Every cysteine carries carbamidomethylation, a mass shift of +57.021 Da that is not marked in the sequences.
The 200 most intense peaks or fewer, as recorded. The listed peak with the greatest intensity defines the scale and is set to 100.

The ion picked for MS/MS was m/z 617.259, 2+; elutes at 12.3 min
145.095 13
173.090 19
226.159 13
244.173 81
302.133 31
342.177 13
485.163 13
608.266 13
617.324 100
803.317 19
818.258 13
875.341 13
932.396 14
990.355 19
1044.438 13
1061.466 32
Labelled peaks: 145.095 a2, 173.090 b2, 302.133 b3, 608.266 prec-H2O^2, 875.341 b8, 932.396 y8, 990.355 b9
Interpretation: TAEEEDEADPK - 90%
Modified residues: none
Molecular formula: C49H76N12O25
Calculated mass: 1232.5045 Da
Explained intensity: 29%
Cleavages seen: 4 of 10
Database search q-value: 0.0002
Protein: Parathymosin (Ptms, Q9D0J8)
Location: 81-91
Stretches of unproven order: T1-A2, E4-A8, P10-K11

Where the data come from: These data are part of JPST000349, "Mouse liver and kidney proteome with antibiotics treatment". The sample under study is from Mus musculus. Sample conditions: material: liver. The digesting enzyme was trypsin. Measurements were performed with TripleTOF 5600 as the instrument.